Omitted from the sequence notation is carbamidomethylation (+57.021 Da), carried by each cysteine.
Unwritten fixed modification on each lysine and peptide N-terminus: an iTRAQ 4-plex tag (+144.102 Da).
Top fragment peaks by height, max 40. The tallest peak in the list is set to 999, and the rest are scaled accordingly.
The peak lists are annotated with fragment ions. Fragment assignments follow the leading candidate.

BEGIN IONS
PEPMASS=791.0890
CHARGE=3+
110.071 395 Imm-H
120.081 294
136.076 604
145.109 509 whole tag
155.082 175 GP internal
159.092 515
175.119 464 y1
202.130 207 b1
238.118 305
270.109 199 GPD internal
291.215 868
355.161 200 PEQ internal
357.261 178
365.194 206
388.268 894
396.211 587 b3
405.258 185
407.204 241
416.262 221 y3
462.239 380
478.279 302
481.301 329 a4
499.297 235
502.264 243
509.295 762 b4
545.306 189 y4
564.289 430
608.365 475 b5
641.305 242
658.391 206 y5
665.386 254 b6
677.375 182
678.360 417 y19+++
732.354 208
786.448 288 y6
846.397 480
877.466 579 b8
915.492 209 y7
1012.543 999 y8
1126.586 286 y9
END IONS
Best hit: GHGIVGPDPGTLNPEQLEQLR (99%)
Molecular formula: C100[13C]3H167N30[15N]O33; Calculated mass: 2370.2414 Da; Precursor mass error: +1.6 ppm; Backbone bonds with an ion: 15 of 20; Taxon: Mus musculus

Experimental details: Taxonomy: Mus musculus. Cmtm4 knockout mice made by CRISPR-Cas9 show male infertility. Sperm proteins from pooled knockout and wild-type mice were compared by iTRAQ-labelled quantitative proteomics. Experimental condition: material: sperm; itraq mix: Cmtm4 knockout and wild type. The peptides come from proteins digested with trypsin. Spectrometer: Q Exactive.